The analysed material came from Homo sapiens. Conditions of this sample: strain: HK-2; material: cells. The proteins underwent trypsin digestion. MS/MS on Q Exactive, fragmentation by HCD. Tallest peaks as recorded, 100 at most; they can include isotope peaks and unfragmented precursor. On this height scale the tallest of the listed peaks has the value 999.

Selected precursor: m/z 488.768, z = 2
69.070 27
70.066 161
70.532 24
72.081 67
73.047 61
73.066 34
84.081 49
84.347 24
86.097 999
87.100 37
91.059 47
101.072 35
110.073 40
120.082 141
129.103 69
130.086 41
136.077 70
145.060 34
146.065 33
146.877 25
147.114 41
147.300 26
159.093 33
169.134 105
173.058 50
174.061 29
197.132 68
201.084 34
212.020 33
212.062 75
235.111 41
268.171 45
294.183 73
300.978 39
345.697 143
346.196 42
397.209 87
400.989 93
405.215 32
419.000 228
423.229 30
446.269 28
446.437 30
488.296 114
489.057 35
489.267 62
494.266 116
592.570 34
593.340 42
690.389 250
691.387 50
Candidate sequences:
1. (ac)-MIPVAEFK (0.99)
Modifications: acetylation on the N-terminus | Theoretical neutral mass: 975.5099 Da | Share of listed intensity explained: 66% | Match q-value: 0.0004 | Order not fixed by the main ion series: M1-I2
Peaks accounted for:
70.066 → P immonium
72.081 → V immonium
84.081 → K-NH3 immonium
86.097 → L/I immonium
87.100 → L/I immonium 13C
120.082 → F immonium
129.103 → y1-H2O
130.086 → y1-NH3
146.065 → a1
147.114 → y1
169.134 → int. PV-CO
197.132 → int. PV
268.171 → int. PVA
294.183 → y2
345.697 → y6(2+)
346.196 → y6(2+) 13C
397.209 → int. PVAE
405.215 → y3-H2O
423.229 → y3
494.266 → y4
593.340 → y5
690.389 → y6
691.387 → y6 13C